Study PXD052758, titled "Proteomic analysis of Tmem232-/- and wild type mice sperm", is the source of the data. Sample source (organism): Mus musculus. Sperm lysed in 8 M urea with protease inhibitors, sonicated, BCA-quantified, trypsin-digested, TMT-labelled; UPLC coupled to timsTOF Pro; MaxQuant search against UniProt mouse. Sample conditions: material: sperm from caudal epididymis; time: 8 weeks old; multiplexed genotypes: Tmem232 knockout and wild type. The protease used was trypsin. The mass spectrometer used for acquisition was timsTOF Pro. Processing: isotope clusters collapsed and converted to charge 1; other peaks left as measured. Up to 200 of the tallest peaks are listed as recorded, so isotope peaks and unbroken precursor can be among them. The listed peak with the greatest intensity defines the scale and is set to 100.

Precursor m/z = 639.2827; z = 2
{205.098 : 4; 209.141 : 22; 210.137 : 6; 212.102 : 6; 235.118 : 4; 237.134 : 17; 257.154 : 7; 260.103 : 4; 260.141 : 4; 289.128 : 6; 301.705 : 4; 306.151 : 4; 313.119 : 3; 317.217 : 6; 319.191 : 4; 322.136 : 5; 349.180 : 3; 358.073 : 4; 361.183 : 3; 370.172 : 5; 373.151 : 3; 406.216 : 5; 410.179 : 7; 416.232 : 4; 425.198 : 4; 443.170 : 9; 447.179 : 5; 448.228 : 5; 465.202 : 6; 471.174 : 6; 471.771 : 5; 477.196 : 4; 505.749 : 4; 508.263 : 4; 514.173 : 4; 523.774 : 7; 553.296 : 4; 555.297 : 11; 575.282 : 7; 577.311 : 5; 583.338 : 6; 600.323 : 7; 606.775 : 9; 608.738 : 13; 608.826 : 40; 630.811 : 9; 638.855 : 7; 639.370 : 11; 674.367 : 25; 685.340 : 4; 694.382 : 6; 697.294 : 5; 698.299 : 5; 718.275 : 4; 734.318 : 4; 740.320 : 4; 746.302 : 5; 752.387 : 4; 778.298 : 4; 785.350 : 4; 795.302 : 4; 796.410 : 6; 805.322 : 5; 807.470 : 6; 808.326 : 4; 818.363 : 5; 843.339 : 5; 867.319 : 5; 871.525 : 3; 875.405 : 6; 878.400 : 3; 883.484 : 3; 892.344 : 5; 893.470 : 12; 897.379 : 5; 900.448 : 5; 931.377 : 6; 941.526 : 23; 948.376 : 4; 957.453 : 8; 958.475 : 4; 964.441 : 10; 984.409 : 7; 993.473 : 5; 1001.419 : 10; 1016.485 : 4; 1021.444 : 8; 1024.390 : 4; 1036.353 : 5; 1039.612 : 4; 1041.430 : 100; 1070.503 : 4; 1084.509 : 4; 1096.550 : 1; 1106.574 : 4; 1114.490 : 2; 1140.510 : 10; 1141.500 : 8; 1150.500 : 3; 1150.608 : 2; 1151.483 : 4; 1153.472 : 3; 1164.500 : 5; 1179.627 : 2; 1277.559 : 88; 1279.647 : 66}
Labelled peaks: y5 at 697.294, y7 at 897.379, y8 at 984.409, y9 at 1041.430, y10 at 1140.510, b2 at 237.134, y2-NH3 at 289.128, y6-H2O at 808.326, y9-NH3 at 1024.390, a2 at 209.141, precursor at 1277.559, int. AEFE at 477.196
Possible sequences:
* HVGSAEFEDMR (very high)
Modifications: none | Calculated mass: 1276.5506 Da | Mass error: +0.2 ppm | Share of listed intensity explained: 30% | Backbone bonds with an ion: 5 of 10 | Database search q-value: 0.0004 | Source protein: Collagen alpha-6(VI) chain (Col6a6, Q8C6K9) | Taxon: Mus musculus | Measured neutral mass: 1276.551 Da